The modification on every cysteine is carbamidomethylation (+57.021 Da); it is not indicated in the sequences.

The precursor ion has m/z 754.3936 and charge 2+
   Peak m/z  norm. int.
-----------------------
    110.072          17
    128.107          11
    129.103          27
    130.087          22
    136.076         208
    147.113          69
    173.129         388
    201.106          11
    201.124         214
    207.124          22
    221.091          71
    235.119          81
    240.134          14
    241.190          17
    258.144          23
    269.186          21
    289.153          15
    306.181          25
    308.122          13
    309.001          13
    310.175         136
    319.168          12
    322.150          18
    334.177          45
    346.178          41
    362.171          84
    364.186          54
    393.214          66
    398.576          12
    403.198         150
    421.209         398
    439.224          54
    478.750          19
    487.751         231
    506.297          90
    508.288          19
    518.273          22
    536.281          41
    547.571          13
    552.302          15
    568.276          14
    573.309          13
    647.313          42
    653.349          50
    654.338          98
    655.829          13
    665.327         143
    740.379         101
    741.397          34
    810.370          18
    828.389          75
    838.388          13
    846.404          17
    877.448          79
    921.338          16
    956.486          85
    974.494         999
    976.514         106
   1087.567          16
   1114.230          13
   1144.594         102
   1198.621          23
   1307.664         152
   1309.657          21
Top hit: SIYGIPHSTLEYK (0.99)
Mass error: +0.5 ppm
From protein: Ligand-dependent corepressor (LCOR, Q96JN0)
Organism: Homo sapiens
Residues the ladder does not order: S1-I2
Peak labels:
110.072 → H immonium
129.103 → y1-H2O
130.087 → y1-NH3
136.076 → Y immonium
147.113 → y1
173.129 → a2
201.124 → b2
207.124 → int. PH-CO
221.091 → int. YG
235.119 → int. PH
310.175 → y2
322.150 → int. PHS
334.177 → int. IYG
346.178 → b3-H2O
364.186 → b3
393.214 → a4
403.198 → b4-H2O
421.209 → b4
439.224 → y3
478.750 → b9^2
487.751 → y8^2
536.281 → int. PHSTL
552.302 → y4
653.349 → y5
654.338 → y11^2
665.327 → int. PHSTLE
740.379 → y6
877.448 → y7
956.486 → b9
974.494 → y8
1087.567 → y9
1144.594 → y10
1198.621 → b11
1307.664 → y11

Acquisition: The sample originates from Homo sapiens. The spectra were recorded with HCD fragmentation.